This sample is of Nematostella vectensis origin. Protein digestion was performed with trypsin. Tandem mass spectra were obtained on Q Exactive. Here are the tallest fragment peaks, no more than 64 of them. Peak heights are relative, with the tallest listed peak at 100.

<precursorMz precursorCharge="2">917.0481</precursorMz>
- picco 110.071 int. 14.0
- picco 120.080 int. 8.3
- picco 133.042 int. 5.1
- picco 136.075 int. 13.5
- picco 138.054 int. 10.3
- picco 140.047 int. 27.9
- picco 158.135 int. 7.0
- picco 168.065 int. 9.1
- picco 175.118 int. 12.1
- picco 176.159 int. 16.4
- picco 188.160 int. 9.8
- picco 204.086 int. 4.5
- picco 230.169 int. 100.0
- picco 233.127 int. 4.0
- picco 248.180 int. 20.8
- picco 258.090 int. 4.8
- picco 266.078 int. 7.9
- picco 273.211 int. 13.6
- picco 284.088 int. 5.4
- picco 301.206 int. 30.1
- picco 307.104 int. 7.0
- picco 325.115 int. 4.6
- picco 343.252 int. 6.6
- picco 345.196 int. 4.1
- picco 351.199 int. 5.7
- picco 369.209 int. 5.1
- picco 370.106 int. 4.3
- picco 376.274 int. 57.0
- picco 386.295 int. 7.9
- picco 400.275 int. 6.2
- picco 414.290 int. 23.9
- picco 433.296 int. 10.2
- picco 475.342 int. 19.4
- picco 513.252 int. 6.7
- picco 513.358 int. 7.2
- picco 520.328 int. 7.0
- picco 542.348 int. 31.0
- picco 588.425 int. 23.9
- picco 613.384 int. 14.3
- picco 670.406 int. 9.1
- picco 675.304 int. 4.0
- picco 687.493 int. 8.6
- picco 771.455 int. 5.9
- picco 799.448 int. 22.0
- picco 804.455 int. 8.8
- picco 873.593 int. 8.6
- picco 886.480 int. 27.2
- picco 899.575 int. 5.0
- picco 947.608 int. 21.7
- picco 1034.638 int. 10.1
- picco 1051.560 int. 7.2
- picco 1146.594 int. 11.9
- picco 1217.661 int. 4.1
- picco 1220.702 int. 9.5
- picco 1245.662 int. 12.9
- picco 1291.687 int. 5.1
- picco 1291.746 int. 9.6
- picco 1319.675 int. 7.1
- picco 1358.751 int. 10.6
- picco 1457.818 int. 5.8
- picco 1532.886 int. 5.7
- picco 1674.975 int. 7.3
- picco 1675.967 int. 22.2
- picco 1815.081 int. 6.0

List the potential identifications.
(tmt)-ALQAGESPYVLVK(tmt) 99%

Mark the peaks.
y1 = 376.27 | y2 = 475.34 | y3 = 588.43 | y4 = 687.49 | y6 = 947.61 | y7 = 1034.64 | y9 = 1220.70 | y10 = 1291.75 | y12 = 1532.89 | b1 = 301.21 | b2 = 414.29 | b3 = 542.35 | b4 = 613.38 | b5 = 670.41 | b6 = 799.45 | b7 = 886.48 | b9 = 1146.59 | b10 = 1245.66 | b11 = 1358.75 | b12 = 1457.82 | a1 = 273.21 | a2 = 386.30 | a6 = 771.46 | a10 = 1217.66 | imm. Y = 136.08 | tag ion = 230.17

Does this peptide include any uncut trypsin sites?
There are none.

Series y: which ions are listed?
y1, y2, y3, y4, y6, y7, y9, y10 and y12.

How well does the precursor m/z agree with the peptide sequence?
Calc. m/z 917.0479, error +0.2 ppm.

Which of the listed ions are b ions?
b1, b2, b3, b4, b5, b6, b7, b9, b10, b11 and b12.